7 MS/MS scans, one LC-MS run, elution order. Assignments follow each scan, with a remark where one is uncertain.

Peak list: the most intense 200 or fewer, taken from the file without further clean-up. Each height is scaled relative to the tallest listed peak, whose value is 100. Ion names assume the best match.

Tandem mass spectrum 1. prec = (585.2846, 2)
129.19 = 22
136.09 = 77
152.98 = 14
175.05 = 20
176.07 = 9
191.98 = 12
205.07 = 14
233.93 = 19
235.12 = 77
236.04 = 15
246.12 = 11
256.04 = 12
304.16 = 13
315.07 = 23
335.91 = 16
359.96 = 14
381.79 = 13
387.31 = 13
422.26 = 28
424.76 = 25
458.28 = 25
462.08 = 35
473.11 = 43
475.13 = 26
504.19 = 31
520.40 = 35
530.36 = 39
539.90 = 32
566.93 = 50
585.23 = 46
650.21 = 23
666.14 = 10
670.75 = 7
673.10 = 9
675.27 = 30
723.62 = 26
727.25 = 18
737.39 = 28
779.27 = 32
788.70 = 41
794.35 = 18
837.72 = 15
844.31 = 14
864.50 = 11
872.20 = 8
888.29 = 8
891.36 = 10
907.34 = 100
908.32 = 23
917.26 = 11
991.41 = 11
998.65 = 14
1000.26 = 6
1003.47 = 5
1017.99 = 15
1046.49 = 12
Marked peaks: no assignments
Best hit: not identified

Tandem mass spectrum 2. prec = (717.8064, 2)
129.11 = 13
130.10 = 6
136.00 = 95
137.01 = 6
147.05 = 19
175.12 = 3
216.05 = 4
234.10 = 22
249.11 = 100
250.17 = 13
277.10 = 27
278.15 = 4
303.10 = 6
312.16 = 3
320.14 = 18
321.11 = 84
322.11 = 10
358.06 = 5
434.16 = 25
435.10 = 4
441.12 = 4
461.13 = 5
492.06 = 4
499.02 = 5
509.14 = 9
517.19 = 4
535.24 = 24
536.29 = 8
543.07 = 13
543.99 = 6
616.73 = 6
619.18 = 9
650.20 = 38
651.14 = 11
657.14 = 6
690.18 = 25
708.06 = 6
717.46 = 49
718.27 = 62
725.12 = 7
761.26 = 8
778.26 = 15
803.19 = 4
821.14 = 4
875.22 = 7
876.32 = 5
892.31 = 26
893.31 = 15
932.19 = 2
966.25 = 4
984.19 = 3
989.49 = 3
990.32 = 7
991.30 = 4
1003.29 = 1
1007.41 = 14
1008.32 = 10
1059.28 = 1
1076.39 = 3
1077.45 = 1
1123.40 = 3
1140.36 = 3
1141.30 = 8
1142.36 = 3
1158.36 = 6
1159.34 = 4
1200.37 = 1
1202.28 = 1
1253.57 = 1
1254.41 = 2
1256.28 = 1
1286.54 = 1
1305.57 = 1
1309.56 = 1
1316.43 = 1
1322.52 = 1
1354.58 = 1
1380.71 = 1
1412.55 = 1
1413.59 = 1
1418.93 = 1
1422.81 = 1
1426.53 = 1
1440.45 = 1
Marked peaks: no assignments
Best hit: unassigned

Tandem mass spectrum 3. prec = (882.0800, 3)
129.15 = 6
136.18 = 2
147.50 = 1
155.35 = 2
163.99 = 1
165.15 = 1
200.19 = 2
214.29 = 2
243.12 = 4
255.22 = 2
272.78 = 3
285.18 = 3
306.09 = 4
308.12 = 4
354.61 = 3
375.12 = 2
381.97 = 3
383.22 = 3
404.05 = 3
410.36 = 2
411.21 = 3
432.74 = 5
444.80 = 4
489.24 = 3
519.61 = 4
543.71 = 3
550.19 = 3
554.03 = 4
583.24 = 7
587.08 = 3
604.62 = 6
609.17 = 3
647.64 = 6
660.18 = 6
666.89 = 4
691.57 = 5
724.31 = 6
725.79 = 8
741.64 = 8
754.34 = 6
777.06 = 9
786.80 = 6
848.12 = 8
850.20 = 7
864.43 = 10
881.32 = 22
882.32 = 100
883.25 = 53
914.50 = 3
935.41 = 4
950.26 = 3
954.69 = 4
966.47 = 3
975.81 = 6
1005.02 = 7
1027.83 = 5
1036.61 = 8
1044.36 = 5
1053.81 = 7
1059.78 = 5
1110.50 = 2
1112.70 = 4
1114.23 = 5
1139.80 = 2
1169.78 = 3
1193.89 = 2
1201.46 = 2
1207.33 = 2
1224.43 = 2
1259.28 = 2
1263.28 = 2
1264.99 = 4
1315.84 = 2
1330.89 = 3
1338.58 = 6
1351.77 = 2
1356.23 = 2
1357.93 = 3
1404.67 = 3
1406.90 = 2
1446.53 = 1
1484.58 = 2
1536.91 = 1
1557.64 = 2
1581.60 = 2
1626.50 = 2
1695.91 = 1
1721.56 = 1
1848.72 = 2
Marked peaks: no assignments
Best hit: no reliable match

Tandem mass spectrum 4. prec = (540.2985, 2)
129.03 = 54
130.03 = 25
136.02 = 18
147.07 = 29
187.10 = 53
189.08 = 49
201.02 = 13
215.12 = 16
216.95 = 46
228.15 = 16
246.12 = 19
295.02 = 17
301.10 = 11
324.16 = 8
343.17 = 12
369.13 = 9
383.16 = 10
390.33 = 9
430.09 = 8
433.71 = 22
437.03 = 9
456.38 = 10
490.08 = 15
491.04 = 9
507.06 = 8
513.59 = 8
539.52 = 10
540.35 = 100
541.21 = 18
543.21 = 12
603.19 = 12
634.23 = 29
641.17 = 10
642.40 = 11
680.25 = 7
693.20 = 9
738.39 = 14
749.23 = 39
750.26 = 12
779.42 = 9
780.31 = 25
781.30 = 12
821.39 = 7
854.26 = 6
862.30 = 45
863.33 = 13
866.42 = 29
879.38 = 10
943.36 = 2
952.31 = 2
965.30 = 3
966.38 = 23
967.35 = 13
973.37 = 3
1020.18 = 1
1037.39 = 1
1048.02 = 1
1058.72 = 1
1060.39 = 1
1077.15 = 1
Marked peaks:
y1 +K 147.07
y2 +V 246.12
y3 +H 383.16
y5 +FY 693.20
y6 +S 780.31
y7 +V 879.38
y8 +S 966.38
b2 +IS 201.02
y1-H2O 129.03
y2-H2O 228.15
b4-H2O 369.13
Y immonium 136.02
y6 iso1 781.30
y8 iso1 967.35
Best hit: ISVSFYHVK - secure, 98%
Modifications: none; Molecular formula: C52H78N12O13; Bond coverage: 7 of 8

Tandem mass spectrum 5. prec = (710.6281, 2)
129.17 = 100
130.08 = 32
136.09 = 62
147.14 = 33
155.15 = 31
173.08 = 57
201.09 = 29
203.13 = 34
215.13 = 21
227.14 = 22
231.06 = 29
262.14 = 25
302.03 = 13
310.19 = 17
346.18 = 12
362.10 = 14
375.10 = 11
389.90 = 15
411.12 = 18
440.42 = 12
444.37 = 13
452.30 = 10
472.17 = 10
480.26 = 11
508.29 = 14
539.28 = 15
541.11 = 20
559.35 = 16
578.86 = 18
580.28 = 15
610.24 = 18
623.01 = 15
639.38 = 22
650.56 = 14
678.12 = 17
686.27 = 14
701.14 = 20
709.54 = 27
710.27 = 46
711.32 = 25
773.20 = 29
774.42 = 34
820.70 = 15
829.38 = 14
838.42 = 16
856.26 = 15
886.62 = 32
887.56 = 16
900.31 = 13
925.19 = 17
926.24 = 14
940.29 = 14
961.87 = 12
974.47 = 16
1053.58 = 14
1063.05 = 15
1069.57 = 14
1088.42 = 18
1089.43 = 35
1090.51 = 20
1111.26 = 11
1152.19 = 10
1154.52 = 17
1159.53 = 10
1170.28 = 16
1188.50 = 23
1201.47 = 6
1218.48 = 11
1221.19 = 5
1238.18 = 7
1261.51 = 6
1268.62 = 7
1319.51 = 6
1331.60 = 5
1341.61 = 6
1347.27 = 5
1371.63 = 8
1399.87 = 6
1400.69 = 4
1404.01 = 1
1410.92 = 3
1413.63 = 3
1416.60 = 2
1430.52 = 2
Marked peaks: no assignments
Best hit: no confident match

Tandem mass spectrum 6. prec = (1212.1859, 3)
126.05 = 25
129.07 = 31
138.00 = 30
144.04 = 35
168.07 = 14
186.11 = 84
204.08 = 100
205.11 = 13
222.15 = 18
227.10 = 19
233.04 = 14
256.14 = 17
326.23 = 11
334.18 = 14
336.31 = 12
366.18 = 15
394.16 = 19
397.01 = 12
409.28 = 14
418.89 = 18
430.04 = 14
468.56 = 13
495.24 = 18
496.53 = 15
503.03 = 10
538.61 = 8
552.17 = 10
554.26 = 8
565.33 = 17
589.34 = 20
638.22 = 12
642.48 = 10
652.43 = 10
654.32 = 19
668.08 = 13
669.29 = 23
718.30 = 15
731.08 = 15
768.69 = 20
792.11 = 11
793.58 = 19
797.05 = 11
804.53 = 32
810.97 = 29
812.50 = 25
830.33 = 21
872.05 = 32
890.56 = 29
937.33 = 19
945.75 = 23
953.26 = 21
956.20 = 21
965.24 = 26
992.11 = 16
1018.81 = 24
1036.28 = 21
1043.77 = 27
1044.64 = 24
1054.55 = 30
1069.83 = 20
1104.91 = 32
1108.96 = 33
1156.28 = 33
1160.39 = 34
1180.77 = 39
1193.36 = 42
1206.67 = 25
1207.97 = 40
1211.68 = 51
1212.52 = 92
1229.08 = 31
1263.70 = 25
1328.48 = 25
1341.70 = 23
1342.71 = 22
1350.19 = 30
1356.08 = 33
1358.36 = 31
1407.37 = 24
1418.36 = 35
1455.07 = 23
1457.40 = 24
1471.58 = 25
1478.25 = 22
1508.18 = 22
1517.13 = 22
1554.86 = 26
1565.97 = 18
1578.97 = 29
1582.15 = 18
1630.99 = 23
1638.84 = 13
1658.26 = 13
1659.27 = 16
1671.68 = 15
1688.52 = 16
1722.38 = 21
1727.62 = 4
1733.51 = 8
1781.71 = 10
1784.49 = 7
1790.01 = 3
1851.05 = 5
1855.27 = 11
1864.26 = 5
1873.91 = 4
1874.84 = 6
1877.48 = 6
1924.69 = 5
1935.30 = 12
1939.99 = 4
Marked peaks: no assignments
Best hit: none found

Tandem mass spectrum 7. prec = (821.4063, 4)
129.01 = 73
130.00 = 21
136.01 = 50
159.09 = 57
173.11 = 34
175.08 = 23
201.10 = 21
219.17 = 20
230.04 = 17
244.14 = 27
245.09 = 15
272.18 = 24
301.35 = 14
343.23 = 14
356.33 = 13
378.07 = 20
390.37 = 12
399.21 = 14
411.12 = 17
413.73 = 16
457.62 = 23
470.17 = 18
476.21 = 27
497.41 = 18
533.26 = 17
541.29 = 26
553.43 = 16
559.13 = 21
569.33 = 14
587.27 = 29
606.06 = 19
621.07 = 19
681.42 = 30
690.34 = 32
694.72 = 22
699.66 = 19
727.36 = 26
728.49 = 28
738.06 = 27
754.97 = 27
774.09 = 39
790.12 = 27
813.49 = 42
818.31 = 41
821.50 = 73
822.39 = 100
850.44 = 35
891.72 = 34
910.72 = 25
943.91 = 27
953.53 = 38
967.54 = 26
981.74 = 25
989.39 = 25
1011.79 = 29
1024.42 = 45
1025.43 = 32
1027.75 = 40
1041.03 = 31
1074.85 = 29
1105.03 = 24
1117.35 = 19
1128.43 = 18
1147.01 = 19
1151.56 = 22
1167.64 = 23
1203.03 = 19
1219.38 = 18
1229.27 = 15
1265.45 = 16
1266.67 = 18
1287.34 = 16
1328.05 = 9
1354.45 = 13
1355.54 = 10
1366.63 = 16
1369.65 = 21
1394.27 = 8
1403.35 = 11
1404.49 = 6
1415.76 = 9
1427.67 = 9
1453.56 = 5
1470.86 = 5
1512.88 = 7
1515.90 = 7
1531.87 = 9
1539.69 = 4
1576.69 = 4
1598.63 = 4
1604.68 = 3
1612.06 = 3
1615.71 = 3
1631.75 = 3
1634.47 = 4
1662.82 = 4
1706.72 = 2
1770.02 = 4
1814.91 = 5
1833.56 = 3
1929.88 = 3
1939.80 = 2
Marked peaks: no assignments
Best hit: unassigned

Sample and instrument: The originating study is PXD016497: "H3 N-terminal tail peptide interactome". The specimen is from Xenopus laevis. Protein cleavage by trypsin. MS2 spectra: HCD, acquired on Orbitrap Fusion. Fragment tolerance: 0.5 m/z.